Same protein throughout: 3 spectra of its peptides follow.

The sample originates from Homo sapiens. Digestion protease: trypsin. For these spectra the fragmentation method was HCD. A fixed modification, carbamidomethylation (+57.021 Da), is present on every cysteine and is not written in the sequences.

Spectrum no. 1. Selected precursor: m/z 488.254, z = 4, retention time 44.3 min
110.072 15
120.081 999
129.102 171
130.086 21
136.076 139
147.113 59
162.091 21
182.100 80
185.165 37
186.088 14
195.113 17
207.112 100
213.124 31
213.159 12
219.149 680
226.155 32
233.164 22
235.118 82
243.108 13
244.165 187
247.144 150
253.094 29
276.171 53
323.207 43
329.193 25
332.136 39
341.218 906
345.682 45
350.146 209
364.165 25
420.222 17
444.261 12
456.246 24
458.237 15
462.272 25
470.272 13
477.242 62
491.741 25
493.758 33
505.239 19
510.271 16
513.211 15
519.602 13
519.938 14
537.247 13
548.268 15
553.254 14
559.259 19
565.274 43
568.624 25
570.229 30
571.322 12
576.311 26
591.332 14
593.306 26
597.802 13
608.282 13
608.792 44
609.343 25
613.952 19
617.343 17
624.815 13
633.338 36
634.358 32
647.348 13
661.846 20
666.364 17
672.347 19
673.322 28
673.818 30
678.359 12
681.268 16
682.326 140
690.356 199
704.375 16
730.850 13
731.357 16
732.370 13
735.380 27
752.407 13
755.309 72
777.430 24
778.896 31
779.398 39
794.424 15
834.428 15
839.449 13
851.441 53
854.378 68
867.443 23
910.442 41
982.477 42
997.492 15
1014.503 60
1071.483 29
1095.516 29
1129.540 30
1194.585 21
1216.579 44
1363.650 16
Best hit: FVFSFKVGQGYPHDPPK (prob. 0.99)
Fragment assignments:
immonium H: 110.072
immonium F: 120.081
y1-H2O+: 129.102
y1-NH3+: 130.086
immonium Y: 136.076
y1+: 147.113
int GQ: 186.088
int PP: 195.113
a2+: 219.149
y2-H2O+: 226.155
int PH: 235.118
int GQG: 243.108
y2+: 244.165
b2+: 247.144
int HD: 253.094
int FK: 276.171
y3-H2O+: 323.207
y3+: 341.218
y6++: 345.682
int PHD: 350.146
y4+: 456.246
int SFKV: 462.272
int FSFK: 510.271
int YPHD: 513.211
y14+++: 519.602
y14+++ M+1: 519.938
y10++: 548.268
y15+++: 568.624
y5+: 593.306
y11++: 597.802
y12++: 661.846
y6-H2O+: 672.347
y6+: 690.356
y13++: 735.380
y14++: 778.896
y14++ M+1: 779.398
y8+: 910.442
y10+: 1095.516
y11+: 1194.585

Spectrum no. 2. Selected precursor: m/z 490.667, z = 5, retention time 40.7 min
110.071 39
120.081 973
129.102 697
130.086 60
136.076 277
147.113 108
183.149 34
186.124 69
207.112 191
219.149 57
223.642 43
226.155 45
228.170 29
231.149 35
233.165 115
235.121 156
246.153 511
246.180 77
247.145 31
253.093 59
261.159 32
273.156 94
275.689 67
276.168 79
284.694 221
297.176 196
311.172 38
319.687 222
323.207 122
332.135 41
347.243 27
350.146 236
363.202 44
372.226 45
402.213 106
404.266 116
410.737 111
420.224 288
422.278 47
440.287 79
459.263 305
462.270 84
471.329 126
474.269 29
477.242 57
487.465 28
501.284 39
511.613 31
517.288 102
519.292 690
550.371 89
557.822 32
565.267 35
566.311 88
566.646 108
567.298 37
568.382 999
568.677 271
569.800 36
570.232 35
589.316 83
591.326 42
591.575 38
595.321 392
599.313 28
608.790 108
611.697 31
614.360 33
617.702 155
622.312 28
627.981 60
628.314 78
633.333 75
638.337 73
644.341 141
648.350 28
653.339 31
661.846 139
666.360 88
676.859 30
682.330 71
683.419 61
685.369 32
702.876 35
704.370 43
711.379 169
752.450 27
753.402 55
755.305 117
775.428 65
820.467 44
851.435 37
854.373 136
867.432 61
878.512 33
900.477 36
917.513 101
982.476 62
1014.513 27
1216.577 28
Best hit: SGKFVFSFKVGQGYPHDPPKVK (prob. 0.99)
Fragment assignments:
immonium H: 110.071
immonium F: 120.081
y1-H2O+: 129.102
y1-NH3+: 130.086
immonium Y: 136.076
y1+: 147.113
int GK: 186.124
int FV-CO: 219.149
int PK: 226.155
y2-H2O+: 228.170
int PH: 235.121
y2+: 246.180
int FV: 247.145
int HD: 253.093
b3+: 273.156
int KF: 276.168
y5++: 284.694
int PPK: 323.207
int PHD: 350.146
int SFK: 363.202
b4-H2O+: 402.213
y7++: 410.737
b4+: 420.224
int PPKV: 422.278
y8++: 459.263
int SFKV: 462.270
y4+: 471.329
b5-H2O+: 501.284
y14+++: 517.288
b5+: 519.292
y15+++: 566.311
y15+++ M+1: 566.646
y5+: 568.382
y16+++: 595.321
b17+++: 627.981
b17+++ M+1: 628.314
y11++: 633.333
y17+++: 644.341
b6-H2O+: 648.350
y12-NH3++: 653.339
y12++: 661.846
b6+: 666.360
b13-NH3++: 676.859
b13++: 685.369
y13++: 711.379
y14++: 775.428
y7+: 820.467
y8+: 917.513

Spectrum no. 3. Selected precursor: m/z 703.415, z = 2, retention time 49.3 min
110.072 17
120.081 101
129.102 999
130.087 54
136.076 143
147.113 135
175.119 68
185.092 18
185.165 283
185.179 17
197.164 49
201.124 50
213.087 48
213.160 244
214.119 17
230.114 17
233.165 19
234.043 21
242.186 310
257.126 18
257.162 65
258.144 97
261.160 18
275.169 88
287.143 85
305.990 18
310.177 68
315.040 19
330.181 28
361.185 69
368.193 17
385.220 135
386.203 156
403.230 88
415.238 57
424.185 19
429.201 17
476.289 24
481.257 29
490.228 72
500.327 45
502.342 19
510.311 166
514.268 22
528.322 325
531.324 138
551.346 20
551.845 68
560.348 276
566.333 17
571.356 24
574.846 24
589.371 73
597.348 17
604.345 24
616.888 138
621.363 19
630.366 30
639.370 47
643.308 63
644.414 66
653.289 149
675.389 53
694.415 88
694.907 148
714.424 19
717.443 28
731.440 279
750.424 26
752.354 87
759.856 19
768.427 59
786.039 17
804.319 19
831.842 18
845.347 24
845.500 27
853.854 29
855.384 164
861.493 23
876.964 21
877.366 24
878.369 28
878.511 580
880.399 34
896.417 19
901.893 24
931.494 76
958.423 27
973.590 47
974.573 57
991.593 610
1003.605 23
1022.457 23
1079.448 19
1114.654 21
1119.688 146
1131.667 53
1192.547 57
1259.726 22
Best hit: (+42.01)-MIKLFSLKQQK (prob. 0.99)
Fragment assignments:
immonium F: 120.081
y1-H2O+: 129.102
y1-NH3+: 130.087
y1+: 147.113
int SL: 201.124
int LF-CO: 233.165
int IK: 242.186
int QQ: 257.126
y2-H2O+: 257.162
y2-NH3+: 258.144
int LF: 261.160
y2+: 275.169
b2+: 287.143
y3-H2O+: 385.220
y3-NH3+: 386.203
y3+: 403.230
b3+: 415.238
int KLFS: 476.289
a4+: 500.327
int IKLF: 502.342
b4-H2O+: 510.311
b4+: 528.322
y4+: 531.324
y9-H2O++: 551.346
y9++: 560.348
b9++: 566.333
y10++: 616.888
b10-H2O++: 621.363
b10++: 630.366
y5+: 644.414
b5+: 675.389
parent-H2O++: 694.415
parent-NH3++: 694.907
y6+: 731.440
y7+: 878.511
y8-H2O+: 973.590
y8-NH3+: 974.573
y8+: 991.593
b8+: 1003.605
y9+: 1119.688
b9+: 1131.667
b10+: 1259.726

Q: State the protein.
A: NEDD8-conjugating enzyme Ubc12 (UBE2M, P61081).

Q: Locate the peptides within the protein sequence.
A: MIKLFSLKQQK (1-11), SGKFVFSFKVGQGYPHDPPKVK (73-94), FVFSFKVGQGYPHDPPK (76-92).

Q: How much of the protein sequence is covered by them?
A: covered=33; length=183 residues; coverage=18%